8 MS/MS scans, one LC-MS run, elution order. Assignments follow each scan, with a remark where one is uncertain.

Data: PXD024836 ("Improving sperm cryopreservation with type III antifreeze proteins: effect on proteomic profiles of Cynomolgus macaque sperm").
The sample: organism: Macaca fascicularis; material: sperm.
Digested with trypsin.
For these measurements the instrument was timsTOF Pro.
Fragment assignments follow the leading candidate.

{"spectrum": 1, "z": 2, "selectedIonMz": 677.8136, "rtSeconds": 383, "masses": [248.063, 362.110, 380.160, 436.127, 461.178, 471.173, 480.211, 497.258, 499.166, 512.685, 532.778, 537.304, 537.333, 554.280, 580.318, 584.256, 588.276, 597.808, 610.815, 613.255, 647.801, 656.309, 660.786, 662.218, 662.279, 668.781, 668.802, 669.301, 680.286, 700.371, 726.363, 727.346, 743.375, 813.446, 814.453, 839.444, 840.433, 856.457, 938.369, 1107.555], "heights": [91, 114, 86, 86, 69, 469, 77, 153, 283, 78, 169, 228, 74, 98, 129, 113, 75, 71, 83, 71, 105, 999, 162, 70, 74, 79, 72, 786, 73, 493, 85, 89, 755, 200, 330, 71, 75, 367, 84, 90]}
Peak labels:
580.318 → y(4)
743.375 → y(5) +Y
856.457 → y(6) +I
497.258 → y(7)^2 +H
1107.555 → y(8) +N
554.280 → y(8)^2
248.063 → b(2) +C[Carbamidomethyl]S
362.110 → b(3) +N
499.166 → b(4) +H
938.369 → b(7) +IYY
839.444 → y(6)-NH3
461.178 → b(7)-NH3^2
471.173 → a(4)
668.802 → precursor-H2O^2
669.301 → precursor-NH3^2
Likeliest peptide: C[Carbamidomethyl]SNHIYYAK[Carbamyl]R, fairly confident, 85%; else another sequence or form, doubtful, 15%
PTMs: carbamidomethylation on C1 and carbamylation on K9 | Error: -9.0 ppm | Backbone bonds with an ion: 6 of 9 | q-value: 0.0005

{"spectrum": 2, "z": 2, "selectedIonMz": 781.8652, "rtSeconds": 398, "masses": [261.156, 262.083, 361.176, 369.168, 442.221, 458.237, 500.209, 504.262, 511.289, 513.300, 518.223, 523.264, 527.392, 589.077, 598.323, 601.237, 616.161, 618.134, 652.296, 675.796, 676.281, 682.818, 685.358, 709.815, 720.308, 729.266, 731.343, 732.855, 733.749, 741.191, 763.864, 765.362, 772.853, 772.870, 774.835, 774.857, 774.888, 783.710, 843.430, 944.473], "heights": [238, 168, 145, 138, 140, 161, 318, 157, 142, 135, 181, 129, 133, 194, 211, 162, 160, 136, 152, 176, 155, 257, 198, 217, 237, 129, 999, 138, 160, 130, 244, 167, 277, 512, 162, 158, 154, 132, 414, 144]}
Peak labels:
261.156 → y(2) +NK
511.289 → y(4) +HL
598.323 → y(5) +S
685.358 → y(6) +S
843.430 → y(8) +SA
944.473 → y(9) +T
523.264 → y(10)^2 +T
682.818 → y(13)^2 +STM
731.343 → y(14)^2 +P
518.223 → b(5)
720.308 → b(7) +TT
369.168 → b(4)-H2O
500.209 → b(5)-H2O
772.870 → precursor-H2O^2
Likeliest peptide: TPSTMTTSASSHLNK, confident, 99%
PTMs: none | Error: -15.8 ppm | Backbone bonds with an ion: 9 of 14 | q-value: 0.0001 | Specificity: one end was not made by the enzyme

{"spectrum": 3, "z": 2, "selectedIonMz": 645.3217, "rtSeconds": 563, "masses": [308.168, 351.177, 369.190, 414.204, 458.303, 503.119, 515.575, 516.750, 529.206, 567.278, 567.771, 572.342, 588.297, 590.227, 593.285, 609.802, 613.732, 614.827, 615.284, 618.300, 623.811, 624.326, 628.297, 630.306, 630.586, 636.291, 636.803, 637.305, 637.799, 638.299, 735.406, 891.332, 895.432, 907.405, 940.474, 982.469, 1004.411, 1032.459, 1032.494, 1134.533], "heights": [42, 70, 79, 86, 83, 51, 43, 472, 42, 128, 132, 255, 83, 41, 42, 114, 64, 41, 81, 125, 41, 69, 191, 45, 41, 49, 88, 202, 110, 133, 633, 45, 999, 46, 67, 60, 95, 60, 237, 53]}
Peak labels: none made
Likeliest peptide: no confident match

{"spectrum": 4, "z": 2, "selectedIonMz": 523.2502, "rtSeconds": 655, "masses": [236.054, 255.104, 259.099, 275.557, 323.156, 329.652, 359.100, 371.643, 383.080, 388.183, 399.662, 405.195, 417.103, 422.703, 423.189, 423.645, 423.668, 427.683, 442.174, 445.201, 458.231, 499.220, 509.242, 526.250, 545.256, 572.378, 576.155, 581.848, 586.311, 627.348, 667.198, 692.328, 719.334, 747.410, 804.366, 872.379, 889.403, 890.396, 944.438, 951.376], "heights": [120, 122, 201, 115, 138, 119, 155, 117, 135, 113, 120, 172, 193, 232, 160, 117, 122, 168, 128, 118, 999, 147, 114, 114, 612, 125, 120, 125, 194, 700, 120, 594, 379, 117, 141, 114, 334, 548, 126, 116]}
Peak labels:
458.231 → y(4)
692.328 → y(6) +FS
388.183 → y(7)^2 +T[Dehydrated]
889.403 → y(8) +N
872.379 → y(8)-NH3
Likeliest peptide: GVNT[Dehydrated]FSPEGR, tentative, 40%; else another sequence or form, tentative, 60%

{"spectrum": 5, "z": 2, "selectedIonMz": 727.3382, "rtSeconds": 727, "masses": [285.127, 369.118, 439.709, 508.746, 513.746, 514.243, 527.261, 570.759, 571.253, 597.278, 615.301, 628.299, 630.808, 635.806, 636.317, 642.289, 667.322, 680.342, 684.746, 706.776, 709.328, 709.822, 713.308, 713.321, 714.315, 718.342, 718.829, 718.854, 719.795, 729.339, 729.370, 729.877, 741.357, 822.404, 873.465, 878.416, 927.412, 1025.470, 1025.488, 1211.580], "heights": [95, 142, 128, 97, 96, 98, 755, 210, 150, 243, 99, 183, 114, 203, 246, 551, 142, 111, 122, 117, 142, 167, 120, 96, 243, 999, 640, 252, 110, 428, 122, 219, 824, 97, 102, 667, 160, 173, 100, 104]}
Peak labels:
527.261 → y(4)
642.289 → y(5) +D
741.357 → y(6) +V
878.416 → y(7) +H
439.709 → y(7)^2
1025.488 → y(8) +F
570.759 → y(9)^2 +D
713.321 → b(6)
927.412 → b(8) +VD
718.342 → precursor-H2O^2
718.829 → precursor-NH3^2
Likeliest peptide: EALDFHVDHQSR, confident, 99%
PTMs: none | Error: -8.8 ppm | Backbone bonds with an ion: 6 of 11 | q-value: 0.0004

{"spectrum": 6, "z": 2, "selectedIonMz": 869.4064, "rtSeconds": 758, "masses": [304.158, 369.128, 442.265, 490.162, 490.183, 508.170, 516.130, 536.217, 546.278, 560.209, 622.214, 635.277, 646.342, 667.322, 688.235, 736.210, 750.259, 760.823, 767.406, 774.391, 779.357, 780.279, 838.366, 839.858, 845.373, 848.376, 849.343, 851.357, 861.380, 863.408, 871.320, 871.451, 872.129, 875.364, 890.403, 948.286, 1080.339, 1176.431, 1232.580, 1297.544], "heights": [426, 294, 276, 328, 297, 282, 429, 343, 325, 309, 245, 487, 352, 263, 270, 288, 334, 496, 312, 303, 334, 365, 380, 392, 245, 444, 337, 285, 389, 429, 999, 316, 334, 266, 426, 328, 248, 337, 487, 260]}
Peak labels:
304.158 → y(2) +ER
442.265 → b(4)
845.373 → b(7) +C[Carbamidomethyl]QD
635.277 → y(5)-NH3
Likeliest peptide: KLAEC[Carbamidomethyl]QDQLQGYER, tentative, 45%; else another sequence or form, tentative, 55%

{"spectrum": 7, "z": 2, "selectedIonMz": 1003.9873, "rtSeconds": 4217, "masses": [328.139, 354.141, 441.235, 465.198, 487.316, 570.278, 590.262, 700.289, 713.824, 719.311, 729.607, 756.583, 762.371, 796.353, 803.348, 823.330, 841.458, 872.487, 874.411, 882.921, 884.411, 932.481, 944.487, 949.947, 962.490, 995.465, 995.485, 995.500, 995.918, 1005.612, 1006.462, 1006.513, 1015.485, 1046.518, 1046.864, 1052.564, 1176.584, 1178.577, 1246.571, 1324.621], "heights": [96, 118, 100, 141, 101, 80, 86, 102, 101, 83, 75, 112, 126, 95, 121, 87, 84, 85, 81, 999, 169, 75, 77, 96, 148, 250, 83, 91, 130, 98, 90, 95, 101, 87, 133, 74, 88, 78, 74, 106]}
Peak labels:
487.316 → y(4)
762.371 → y(6) +C[Carbamidomethyl]N[Deamidated]
962.490 → y(8) +SI
1176.584 → y(10) +VD
882.921 → y(15)^2
441.235 → b(4)
570.278 → b(5) +E
944.487 → y(8)-H2O
874.411 → y(15)-NH3^2
995.485 → precursor-NH3^2
Likeliest peptide: LEPTENFVDSIC[Carbamidomethyl]N[Deamidated]NILK, leaning, 70%; else LEPTENFVDSIC[Carbamidomethyl]NN[Deamidated]ILK, doubtful, 10%; else another sequence or form, doubtful, 20%
The site of the modification is ambiguous.

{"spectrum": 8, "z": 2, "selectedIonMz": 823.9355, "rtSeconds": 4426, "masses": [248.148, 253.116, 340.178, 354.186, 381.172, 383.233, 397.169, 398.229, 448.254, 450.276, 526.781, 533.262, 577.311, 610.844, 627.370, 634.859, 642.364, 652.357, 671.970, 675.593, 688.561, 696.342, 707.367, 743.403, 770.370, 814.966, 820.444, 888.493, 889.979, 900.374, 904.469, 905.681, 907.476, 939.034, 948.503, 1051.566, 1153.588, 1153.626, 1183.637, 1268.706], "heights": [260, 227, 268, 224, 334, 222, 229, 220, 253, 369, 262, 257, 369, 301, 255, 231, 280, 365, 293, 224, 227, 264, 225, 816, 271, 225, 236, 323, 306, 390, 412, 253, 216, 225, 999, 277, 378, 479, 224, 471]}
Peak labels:
253.116 → y(2) +AY
381.172 → y(3) +Q
904.469 → y(8)
743.403 → b(7)
1153.626 → b(11)
Likeliest peptide: VFVTPQAPLEAIQAY, fairly confident, 85%; else another sequence or form, doubtful, 15%
PTMs: none | Error: -9.2 ppm | Backbone bonds with an ion: 4 of 14 | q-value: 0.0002 | Specificity: one end was not made by the enzyme